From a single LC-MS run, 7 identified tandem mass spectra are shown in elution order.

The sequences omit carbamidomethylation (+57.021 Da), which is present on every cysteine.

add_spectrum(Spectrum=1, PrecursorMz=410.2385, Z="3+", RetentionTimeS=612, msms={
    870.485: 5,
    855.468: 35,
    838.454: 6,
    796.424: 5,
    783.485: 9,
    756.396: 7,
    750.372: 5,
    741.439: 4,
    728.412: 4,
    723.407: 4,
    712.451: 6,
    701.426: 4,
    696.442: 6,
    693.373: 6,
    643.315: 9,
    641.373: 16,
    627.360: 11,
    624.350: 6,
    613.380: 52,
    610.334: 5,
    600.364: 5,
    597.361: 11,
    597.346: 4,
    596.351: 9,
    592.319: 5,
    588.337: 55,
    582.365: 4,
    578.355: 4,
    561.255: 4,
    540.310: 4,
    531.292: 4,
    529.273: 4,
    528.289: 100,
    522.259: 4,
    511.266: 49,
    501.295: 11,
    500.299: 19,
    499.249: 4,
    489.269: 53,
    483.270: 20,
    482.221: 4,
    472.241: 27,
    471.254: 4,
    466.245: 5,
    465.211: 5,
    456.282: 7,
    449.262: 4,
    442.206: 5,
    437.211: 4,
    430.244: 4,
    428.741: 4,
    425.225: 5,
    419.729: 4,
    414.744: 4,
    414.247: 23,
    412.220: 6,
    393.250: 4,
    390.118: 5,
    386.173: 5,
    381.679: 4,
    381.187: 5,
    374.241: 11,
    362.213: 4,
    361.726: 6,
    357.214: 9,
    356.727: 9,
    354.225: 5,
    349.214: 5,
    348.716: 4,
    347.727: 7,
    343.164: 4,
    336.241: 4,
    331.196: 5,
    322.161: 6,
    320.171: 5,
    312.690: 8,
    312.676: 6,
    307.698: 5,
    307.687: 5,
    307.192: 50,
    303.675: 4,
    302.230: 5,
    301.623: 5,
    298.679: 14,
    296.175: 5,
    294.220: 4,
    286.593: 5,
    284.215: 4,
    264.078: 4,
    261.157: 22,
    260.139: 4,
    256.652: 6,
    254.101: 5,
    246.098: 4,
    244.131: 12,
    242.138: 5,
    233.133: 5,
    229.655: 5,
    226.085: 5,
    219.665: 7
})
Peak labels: 528.289 (b4); 588.337 (y5); 489.269 (y4); 613.380 (a5); 511.266 (b4-NH3); 855.468 (b7); 472.241 (y4-NH3); 414.247 (b3); 261.157 (y2); 500.299 (a4); 641.373 (b5); 244.131 (y2-NH3); 374.241 (y3); 357.214 (y3-NH3); 624.350 (b5-NH3); 312.676 (b5-NH3++); 362.213 (b6-NH3++); 419.729 (b7-NH3++); 471.254 (y4-H2O); 343.164 (int(DLN)); 701.426 (y6)
Interpretation: RKENIVDLNK
Confidence: 99%

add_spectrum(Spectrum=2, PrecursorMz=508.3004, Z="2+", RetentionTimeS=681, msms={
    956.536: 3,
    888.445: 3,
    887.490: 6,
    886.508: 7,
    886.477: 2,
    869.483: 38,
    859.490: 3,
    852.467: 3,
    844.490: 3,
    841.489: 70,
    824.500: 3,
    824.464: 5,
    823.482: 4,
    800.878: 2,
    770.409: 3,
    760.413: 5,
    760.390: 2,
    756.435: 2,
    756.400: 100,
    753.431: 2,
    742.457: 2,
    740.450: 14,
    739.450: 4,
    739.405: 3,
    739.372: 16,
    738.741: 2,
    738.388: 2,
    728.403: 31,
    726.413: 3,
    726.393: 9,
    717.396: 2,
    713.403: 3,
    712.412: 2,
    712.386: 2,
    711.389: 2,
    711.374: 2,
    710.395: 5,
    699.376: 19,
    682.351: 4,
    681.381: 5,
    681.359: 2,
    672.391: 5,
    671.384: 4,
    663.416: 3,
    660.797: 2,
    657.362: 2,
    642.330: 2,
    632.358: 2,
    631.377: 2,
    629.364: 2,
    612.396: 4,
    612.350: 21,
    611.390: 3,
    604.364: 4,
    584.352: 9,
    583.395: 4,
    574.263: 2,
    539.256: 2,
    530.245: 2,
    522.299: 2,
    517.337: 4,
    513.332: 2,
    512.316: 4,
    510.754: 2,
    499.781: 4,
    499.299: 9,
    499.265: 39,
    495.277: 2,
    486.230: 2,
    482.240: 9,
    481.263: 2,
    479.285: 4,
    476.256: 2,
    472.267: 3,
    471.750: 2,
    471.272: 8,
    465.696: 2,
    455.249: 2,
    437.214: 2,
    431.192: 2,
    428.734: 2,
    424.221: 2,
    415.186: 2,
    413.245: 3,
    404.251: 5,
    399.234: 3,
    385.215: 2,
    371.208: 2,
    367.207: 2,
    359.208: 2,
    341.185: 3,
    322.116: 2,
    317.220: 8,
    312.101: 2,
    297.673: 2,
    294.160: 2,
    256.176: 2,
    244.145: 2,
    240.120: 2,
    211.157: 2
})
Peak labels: 756.400 (b7); 841.489 (y8-H2O); 499.265 (b4); 869.483 (b8); 728.403 (a7); 612.350 (b5); 699.376 (b6); 739.372 (b7-NH3); 482.240 (b4-NH3); 499.299 (precursor-H2O++); 584.352 (a5); 317.220 (y3); 471.272 (a4); 760.413 (y7); 404.251 (y4); 671.384 (a6); 517.337 (y5); 499.781 (precursor-NH3++); 682.351 (b6-NH3); 341.185 (b6-H2O++); 852.467 (b8-NH3); 859.490 (y8); 738.388 (b7-H2O); 297.673 (b5-H2O++); 681.359 (b6-H2O); 256.176 (b2)
Interpretation: RVNELSGIK
Confidence: 98%

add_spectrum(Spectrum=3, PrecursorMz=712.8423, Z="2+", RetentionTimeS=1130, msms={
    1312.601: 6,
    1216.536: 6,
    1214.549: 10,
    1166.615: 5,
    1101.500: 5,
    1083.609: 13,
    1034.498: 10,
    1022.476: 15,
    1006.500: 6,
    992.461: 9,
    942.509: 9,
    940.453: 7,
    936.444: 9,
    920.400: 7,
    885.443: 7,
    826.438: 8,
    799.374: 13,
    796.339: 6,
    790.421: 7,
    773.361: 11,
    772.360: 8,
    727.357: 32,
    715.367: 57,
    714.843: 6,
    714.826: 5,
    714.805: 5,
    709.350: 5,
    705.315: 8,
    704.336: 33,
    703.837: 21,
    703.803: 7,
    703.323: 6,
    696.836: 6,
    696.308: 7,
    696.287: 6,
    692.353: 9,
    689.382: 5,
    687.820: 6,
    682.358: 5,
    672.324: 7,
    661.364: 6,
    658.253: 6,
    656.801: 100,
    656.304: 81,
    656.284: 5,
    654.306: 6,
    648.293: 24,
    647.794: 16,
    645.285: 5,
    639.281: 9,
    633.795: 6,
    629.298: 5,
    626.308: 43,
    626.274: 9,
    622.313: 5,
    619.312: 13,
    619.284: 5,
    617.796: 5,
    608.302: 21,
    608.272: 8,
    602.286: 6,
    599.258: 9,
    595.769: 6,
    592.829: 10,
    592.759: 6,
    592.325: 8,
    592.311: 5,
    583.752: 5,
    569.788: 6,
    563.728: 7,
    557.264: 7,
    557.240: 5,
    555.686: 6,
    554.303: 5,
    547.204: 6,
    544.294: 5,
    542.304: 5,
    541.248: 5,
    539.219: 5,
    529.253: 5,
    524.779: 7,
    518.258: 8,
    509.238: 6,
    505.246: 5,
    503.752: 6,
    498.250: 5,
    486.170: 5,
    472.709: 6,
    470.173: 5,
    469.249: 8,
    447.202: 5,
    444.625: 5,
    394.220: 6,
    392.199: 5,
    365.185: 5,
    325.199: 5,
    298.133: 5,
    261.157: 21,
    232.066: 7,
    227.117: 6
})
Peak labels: 656.801 (y11++ isotope); 656.304 (y11++); 626.308 (y5); 704.336 (precursor-NH3++); 727.357 (y6); 648.293 (y11-NH3++ isotope); 703.837 (precursor-H2O++); 261.157 (y2); 647.794 (y11-NH3++); 799.374 (b7); 1214.549 (y10); 599.258 (b5); 826.438 (y7); 940.453 (y8); 529.253 (y4); 392.199 (y3); 709.350 (y6-H2O)
Interpretation: IPNCNVTPHMNK
Confidence: 99%

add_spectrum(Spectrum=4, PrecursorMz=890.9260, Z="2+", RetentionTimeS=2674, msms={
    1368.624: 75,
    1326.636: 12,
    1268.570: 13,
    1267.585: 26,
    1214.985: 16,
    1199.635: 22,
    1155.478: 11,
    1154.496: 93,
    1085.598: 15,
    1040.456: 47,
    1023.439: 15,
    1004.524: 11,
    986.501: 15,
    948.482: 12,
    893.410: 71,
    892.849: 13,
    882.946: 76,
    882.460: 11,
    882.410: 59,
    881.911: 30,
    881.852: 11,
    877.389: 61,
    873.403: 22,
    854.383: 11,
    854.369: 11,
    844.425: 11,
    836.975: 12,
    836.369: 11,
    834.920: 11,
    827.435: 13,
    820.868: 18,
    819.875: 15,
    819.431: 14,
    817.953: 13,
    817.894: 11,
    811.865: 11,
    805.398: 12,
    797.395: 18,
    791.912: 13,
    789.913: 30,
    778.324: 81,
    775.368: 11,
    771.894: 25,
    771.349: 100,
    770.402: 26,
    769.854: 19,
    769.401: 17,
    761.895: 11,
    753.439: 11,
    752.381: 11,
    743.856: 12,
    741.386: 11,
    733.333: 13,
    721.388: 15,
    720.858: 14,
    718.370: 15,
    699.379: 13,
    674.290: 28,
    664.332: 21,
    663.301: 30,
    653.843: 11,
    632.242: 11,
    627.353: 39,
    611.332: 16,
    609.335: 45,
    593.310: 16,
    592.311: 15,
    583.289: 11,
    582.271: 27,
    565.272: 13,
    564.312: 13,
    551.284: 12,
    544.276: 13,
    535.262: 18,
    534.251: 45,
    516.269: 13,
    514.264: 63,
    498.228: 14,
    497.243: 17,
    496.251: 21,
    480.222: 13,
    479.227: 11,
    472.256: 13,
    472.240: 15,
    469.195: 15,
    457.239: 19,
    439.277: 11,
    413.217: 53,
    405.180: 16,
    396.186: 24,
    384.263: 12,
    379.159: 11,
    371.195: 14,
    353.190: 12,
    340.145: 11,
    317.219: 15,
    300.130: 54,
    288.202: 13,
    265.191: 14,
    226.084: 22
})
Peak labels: 1154.496 (y10); 778.324 (y7); 1368.624 (y12); 514.264 (b5); 877.389 (y8); 882.410 (precursor-NH3++); 300.130 (b3); 413.217 (b4); 1040.456 (y9); 534.251 (y5); 609.335 (b6-H2O); 627.353 (b6); 881.911 (precursor-H2O++); 663.301 (y6); 1267.585 (y11); 396.186 (b4-NH3); 496.251 (b5-H2O); 457.239 (int(NQLT)); 497.243 (b5-NH3); 1023.439 (y9-NH3); 986.501 (b9-NH3); 805.398 (y14++); 741.386 (b7)
Interpretation: GNQLTINYVDETDNGK
Confidence: 99%

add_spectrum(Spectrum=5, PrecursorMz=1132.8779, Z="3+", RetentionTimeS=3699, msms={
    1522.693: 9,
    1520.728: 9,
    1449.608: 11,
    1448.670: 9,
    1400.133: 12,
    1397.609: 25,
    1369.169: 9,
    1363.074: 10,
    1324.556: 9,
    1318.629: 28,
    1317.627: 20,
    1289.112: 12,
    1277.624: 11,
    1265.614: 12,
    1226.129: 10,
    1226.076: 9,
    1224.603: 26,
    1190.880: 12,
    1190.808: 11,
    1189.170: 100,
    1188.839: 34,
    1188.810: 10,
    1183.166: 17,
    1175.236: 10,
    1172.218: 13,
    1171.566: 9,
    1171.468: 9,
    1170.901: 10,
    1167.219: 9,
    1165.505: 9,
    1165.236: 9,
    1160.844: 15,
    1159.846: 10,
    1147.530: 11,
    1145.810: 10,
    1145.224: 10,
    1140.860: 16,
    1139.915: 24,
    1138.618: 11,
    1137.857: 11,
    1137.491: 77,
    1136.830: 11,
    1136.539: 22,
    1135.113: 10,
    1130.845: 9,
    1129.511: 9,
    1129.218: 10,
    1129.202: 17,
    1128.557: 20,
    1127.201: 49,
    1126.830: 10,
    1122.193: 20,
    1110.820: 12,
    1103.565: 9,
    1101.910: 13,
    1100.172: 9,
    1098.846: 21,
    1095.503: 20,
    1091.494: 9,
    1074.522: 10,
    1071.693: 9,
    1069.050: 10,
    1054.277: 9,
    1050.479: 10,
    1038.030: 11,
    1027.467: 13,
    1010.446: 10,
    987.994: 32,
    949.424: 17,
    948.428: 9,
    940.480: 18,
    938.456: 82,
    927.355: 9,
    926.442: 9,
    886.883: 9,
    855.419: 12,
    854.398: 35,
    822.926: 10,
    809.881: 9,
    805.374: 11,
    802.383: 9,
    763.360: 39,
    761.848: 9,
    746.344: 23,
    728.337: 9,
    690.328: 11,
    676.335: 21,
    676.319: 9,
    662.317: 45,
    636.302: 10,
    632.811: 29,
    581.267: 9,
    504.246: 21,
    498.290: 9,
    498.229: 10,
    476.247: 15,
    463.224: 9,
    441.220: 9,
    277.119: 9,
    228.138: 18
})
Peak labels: 938.456 (y17++); 1127.201 (precursor-NH3+++); 662.317 (b6); 763.360 (b7); 854.398 (y7); 987.994 (y18++); 632.811 (y11++); 1224.603 (y23++); 746.344 (b7-NH3); 676.335 (y12++); 504.246 (b4); 1317.627 (y25++); 228.138 (b2); 949.424 (b9); 1289.112 (y24++); 1050.479 (b10); 1165.505 (b11); 1520.728 (y29++); 463.224 (y8++); 802.383 (b8-H2O)
Interpretation: LNEFGTTGETDSAVVPVAEQSPIEAPSEQHEK
Confidence: 90%

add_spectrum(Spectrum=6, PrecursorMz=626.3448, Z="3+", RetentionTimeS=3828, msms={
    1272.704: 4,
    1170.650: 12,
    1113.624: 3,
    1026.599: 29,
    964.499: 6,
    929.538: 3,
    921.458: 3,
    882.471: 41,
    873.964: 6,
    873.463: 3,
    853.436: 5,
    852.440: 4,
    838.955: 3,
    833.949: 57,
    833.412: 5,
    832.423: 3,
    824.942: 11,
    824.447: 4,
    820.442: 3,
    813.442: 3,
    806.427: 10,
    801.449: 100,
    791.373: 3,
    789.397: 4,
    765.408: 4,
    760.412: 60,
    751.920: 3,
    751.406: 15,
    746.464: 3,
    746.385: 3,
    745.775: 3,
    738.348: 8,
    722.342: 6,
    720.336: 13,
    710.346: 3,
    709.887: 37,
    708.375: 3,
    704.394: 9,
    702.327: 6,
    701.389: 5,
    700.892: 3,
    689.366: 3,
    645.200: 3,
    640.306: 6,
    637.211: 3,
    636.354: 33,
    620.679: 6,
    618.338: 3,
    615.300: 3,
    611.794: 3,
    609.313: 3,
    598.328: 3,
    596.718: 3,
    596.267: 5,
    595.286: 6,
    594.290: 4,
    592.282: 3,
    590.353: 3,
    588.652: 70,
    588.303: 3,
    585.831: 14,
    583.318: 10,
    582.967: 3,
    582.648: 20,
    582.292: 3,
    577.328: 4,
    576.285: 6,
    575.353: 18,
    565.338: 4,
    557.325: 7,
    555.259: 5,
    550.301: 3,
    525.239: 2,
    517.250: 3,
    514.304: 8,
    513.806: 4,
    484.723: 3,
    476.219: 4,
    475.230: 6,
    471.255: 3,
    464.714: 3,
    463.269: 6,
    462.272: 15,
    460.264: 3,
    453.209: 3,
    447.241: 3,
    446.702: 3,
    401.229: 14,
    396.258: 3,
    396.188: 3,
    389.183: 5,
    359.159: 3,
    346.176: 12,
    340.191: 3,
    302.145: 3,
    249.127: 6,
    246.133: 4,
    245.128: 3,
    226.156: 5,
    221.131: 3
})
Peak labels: 801.449 (y7); 588.652 (y16+++); 760.412 (y14++); 833.949 (y15++); 882.471 (y16++); 709.887 (y13++); 636.354 (y12++); 1026.599 (y9); 575.353 (y5); 462.272 (y4); 751.406 (y14-H2O++); 401.229 (y7++); 585.831 (y11++); 1170.650 (y11); 346.176 (int(PFT)); 824.942 (y15-H2O++); 704.394 (y6); 557.325 (y10++); 873.964 (y16-NH3++); 620.679 (precursor-NH3+++); 833.412 (b8-H2O); 701.389 (y13-H2O++ isotope); 226.156 (int(PK)); 513.806 (y9++); 565.338 (int(PKPEL)); 594.290 (int(PFTFT)); 1113.624 (y10); 700.892 (y13-H2O++); 929.538 (y8); 245.128 (y2-NH3); 689.366 (b6-H2O); 873.463 (y16-H2O++); 708.375 (b13++); 340.191 (int(PEL)); 746.385 (b7-H2O)
Interpretation: IPFTFTGSPKPELSISR
Confidence: 99%

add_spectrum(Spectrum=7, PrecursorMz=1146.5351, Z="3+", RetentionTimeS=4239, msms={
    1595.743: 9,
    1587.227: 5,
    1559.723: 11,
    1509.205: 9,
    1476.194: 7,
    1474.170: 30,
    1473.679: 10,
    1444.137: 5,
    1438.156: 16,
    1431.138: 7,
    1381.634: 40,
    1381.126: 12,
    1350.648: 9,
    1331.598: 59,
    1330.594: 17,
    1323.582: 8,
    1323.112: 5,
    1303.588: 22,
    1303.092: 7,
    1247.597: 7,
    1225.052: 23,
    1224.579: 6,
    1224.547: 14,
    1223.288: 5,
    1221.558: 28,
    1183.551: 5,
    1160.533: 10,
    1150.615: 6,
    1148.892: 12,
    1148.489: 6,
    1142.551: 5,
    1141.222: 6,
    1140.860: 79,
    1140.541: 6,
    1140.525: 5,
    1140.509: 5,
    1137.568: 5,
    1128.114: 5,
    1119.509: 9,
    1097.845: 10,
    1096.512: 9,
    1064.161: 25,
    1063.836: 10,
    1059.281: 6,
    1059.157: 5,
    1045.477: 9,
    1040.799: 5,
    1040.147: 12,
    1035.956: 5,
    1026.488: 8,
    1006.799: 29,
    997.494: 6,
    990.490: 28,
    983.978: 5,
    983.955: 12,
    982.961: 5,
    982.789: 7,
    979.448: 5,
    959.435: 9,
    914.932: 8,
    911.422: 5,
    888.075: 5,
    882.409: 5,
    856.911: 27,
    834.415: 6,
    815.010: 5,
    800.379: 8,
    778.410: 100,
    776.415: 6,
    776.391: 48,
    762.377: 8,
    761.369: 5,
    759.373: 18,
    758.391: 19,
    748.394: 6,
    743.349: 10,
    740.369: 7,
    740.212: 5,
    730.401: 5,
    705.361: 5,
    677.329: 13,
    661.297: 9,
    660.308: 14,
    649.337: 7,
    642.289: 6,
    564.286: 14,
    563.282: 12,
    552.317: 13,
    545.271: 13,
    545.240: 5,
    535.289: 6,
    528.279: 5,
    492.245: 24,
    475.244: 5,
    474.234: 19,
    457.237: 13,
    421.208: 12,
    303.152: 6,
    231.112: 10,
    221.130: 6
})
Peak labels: 778.410 (y6); 1140.860 (precursor-NH3+++); 1331.598 (y23++); 776.391 (b8); 990.490 (y8); 1221.558 (y21++); 856.911 (y15++); 492.245 (b5); 1225.052 (b23++ isotope); 758.391 (b8-H2O); 474.234 (b5-H2O); 759.373 (b8-NH3); 1330.594 (b25++); 1438.156 (y25++); 1224.547 (b23++); 660.308 (b7-NH3); 552.317 (y4); 677.329 (b7); 545.271 (b6-H2O); 421.208 (b4); 1040.147 (y28+++); 563.282 (b6); 1381.126 (y24++); 1559.723 (y28++); 1473.679 (b14); 743.349 (y12++); 231.112 (b2-H2O); 1045.477 (b20++); 1509.205 (y27++); 1026.488 (y18++); 800.379 (y14++); 1247.597 (y10); 1303.092 (y22++); 221.130 (a2); 748.394 (a8); 535.289 (y4-NH3); 1140.525 (precursor-H2O+++); 1183.551 (b12-NH3); 911.422 (b17-NH3++); 979.448 (b10-NH3); 761.369 (y6-NH3); 1323.112 (y23-NH3++); 982.961 (y17++)
Interpretation: FTATAANVGYGFWSHDLGGHTQEPDPELYTR
Confidence: 99%

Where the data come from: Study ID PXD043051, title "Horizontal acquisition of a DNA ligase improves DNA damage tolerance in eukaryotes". The biological material was derived from Adineta vaga. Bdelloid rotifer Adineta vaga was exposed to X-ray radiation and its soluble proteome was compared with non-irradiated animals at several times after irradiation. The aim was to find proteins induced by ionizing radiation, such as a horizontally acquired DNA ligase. Experimental condition: material: whole animal soluble protein extract. Protease for the digest: trypsin. MS used: timsTOF Pro.